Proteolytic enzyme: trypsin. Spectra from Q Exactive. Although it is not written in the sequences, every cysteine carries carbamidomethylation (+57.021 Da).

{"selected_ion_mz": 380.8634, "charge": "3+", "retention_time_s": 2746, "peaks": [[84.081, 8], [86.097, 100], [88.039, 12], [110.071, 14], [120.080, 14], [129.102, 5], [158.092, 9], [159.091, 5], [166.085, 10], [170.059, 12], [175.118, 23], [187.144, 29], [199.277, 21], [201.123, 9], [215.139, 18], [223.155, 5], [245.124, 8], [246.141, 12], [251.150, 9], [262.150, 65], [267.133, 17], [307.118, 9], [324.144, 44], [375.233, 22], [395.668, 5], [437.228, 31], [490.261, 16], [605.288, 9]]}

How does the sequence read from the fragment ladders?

The precursor sits at m/z 380.8634 with charge 3+, so the neutral mass is 1139.568 Da.

From the C-terminus, the y series, with water plus one proton (19.018) as its origin:
y1 175.118: +156.100 = R
y2 262.150: +87.032 = S
y3 375.233: +113.083 = L/I
y4 490.261: +115.028 = D
y5 605.288: +115.027 = D
From the last y ion to the intact peptide (MH+): 535.29 = an unassigned stretch

Series: b; read from: N-terminus; start: a proton (1.007):
b2 324.144: +323.137 = a gap that could be H + W
b3 437.228: +113.084 = L/I

Across the two ladders, b 437.228 to the complement of y 605.288: 99.07 = V

Partial sequence: <323.137>LVDDLSR. I and L are not distinguished.

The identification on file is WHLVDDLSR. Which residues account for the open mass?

Gap 323.137 -> WH (323.138)
Peptide mass: 1139.572 Da (calculated).

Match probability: 0.99
Peak identities:
175.118,y1
262.150,y2
375.233,y3
490.261,y4
605.288,y5
324.144,b2
437.228,b3
158.092,y1-NH3
245.124,y2-NH3
201.123,LS internal
223.155,HL-CO internal
251.150,HL internal
86.097,immonium L/I
88.039,immonium D
110.071,immonium H
159.091,immonium W